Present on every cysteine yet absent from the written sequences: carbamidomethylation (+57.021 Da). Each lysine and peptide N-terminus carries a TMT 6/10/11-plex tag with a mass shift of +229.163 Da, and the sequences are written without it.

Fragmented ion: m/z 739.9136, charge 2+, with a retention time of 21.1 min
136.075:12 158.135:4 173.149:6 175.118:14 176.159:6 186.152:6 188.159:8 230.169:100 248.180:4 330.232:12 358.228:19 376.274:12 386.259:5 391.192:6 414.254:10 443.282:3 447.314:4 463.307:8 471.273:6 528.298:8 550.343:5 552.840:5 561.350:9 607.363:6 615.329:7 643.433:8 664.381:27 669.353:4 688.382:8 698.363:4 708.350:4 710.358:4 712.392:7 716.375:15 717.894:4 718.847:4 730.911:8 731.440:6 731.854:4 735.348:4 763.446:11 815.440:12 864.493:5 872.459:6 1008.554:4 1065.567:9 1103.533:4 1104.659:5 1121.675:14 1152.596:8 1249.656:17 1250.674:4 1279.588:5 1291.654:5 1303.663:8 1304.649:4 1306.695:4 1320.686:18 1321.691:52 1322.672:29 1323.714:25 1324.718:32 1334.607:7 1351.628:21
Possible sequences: {"PSGGSTVGGSSK": "99%"}
Formula: C56[13C]8H109N15[15N]2O22
Matched intensity: 41%
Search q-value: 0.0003
Protein: Peptidyl-prolyl cis-trans isomerase NIMA-interacting 1 (Pin1, Q9QUR7)
Residues: 37-48
Observed mass: 1477.813 Da
Order not shown by the fragments: none
Assigned peaks:
136.075 12 unassigned
158.135 4 unassigned
173.149 6 unassigned
175.118 14 unassigned
176.159 6 unassigned
186.152 6 unassigned
188.159 8 unassigned
230.169 100 cleaved tag
248.180 4 unassigned
330.232 12 unassigned
358.228 19 unassigned
376.274 12 y1+
386.259 5 a2+
391.192 6 unassigned
414.254 10 b2+
443.282 3 a3+
447.314 4 unassigned
463.307 8 y2+
471.273 6 b3+
528.298 8 b4+
550.343 5 y3+
552.840 5 unassigned
561.350 9 unassigned
607.363 6 y4+
615.329 7 b5+
643.433 8 unassigned
664.381 27 y5+
669.353 4 unassigned
688.382 8 a6+
698.363 4 b6-H2O+
708.350 4 unassigned
710.358 4 unassigned
712.392 7 unassigned
716.375 15 b6+
717.894 4 unassigned
718.847 4 unassigned
730.911 8 prec-H2O++
731.440 6 unassigned
731.854 4 unassigned
735.348 4 unassigned
763.446 11 y6+
815.440 12 b7+
864.493 5 y7+
872.459 6 b8+
1008.554 4 y9+
1065.567 9 y10+
1103.533 4 b11+
1104.659 5 unassigned
1121.675 14 unassigned
1152.596 8 y11+
1249.656 17 unassigned
1250.674 4 unassigned
1279.588 5 unassigned
1291.654 5 unassigned
1303.663 8 unassigned
1304.649 4 unassigned
1306.695 4 unassigned
1320.686 18 unassigned
1321.691 52 unassigned
1322.672 29 unassigned
1323.714 25 unassigned
1324.718 32 unassigned
1334.607 7 unassigned
1351.628 21 unassigned

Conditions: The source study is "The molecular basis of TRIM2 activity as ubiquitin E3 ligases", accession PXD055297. Species in the dataset: Homo sapiens and Mus musculus. The study identifies ubiquitination substrates of the E3 ligase TRIM2 with ubiquitin-specific proximity labelling and TMT proteomics in transfected HEK293-T cells, maps TMEM106B ubiquitination sites and interactors, and profiles the full proteome of wild type versus TRIM2/TRIM3 double knockout mouse stem cell-derived neurons. The sample: method: TMT isobaric labelling, high pH reversed-phase fractionation, nanoLC-MS/MS DDA; fraction: fraction 11. Protein digestion was performed with trypsin. Ion dissociation was performed by HCD.